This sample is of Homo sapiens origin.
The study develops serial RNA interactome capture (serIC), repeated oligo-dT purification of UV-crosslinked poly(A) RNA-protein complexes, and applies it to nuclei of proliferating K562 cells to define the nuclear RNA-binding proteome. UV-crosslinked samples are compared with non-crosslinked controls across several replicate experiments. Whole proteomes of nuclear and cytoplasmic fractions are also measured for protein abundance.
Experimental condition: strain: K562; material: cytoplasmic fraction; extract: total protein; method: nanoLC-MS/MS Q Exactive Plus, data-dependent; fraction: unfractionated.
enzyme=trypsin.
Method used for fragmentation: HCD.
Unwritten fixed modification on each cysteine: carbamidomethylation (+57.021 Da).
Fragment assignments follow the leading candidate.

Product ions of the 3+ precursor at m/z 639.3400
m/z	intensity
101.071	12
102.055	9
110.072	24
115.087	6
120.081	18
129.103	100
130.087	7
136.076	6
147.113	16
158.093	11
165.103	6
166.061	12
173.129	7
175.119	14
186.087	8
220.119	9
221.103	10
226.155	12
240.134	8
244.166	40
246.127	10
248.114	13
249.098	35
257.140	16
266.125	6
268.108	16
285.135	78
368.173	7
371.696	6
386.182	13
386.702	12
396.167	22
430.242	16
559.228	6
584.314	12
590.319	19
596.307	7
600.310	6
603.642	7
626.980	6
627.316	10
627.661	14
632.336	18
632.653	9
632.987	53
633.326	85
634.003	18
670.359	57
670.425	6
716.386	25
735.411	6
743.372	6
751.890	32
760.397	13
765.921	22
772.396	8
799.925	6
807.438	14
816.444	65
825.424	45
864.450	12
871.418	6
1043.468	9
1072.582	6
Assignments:
  147.113 y1+ +K
  244.166 y2+ +P
  670.425 y6+
  1072.582 y9+ +CEI
  716.386 y13++
  765.921 y14++ +V
  816.444 y15++ +T
  590.319 y16+++ +H
  285.135 b2+ +FH
  386.182 b3+ +T
  129.103 y1-H2O+
  130.087 y1-NH3+
  226.155 y2-H2O+
  807.438 y15-H2O++
  368.173 b3-H2O+
  257.140 a2+
  101.071 Q immonium
  102.055 E immonium
  110.072 H immonium
  120.081 F immonium
Call: FHTVSGSKCEIKVAQPK 90%
Elemental formula: C84H138N24O25S; Calculated monoisotopic mass: 1914.9986 Da; Explained intensity: 43%; Protein: Heterogeneous nuclear ribonucleoprotein A/B (HNRNPAB, Q99729); Precursor neutral mass: 1914.998 Da